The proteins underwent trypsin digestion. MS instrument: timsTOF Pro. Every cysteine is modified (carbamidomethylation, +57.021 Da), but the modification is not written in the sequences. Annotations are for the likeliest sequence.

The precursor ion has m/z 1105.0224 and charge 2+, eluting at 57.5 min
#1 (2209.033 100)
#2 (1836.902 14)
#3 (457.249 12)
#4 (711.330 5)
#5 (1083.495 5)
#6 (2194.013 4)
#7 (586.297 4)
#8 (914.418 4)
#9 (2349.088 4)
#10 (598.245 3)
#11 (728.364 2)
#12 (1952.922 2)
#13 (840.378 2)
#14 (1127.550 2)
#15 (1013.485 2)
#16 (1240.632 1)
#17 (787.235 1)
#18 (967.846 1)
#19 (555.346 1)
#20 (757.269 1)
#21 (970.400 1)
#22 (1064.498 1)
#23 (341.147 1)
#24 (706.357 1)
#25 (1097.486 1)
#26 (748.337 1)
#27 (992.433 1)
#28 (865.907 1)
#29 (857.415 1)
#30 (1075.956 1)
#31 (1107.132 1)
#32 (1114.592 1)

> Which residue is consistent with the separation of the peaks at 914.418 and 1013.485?
The interval measures 99.067 and matches valine (V), residue mass 99.068.

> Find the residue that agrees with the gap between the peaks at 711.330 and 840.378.
The two peaks differ by 129.048; this matches glutamate (E), residue mass 129.043.

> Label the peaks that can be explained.
341.147 = DPQ internal; 457.249 = y4; 586.297 = y5; 598.245 = b6; 711.330 = b7; 728.364 = y7; 840.378 = b8; 857.415 = y8; 914.418 = y9; 1013.485 = y10; 1064.498 = b10-H2O; 1127.550 = y11; 1240.632 = y12; 1836.902 = y17; 2209.033 = precursor

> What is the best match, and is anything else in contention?
ADADPQIEELNVGEAAEPQGR (secure, 99%)

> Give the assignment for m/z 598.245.
Ion: b6. m/z: 598.245. Corresponds to the first 6 residues (ADADPQ), charge 1+.